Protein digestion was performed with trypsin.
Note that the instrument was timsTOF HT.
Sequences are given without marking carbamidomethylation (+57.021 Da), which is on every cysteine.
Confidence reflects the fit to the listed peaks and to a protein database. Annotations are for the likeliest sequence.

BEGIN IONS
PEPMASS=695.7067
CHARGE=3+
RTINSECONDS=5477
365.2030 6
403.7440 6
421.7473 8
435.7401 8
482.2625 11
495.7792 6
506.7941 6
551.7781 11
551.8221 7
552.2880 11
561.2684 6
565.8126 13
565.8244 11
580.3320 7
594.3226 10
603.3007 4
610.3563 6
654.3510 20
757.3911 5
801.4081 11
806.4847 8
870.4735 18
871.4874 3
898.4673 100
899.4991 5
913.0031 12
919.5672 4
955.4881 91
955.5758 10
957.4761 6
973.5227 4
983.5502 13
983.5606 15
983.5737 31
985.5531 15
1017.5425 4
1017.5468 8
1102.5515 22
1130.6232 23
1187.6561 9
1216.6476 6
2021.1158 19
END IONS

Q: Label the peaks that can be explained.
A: 482.2625 y4; 654.3510 y6; 801.4081 y7; 898.4673 y8; 955.4881 y9; 1102.5515 y10; 551.7781 y10++; 913.0031 y17++; 561.2684 b5; 757.3911 b7; 870.4735 b8; 435.7401 b8++; 983.5606 b9; 1130.6232 b10; 565.8126 b10++; 1187.6561 b11; 594.3226 b11++

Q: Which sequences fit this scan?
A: M[Oxidation]IDGKPVLLFGPFATFSTK 99%

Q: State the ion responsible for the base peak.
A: m/z 898.4673 is labelled y8, which refers to the last 8 residues (PFATFSTK), charge 1+.

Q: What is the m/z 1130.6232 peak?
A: That's b10 at m/z 1130.6232, in other words the first 10 residues (MIDGKPVLLF), charge 1+.

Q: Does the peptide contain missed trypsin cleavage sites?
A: Missed sites: 0.

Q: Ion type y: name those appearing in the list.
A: y4, y6, y7, y8, y9, y10 and y17.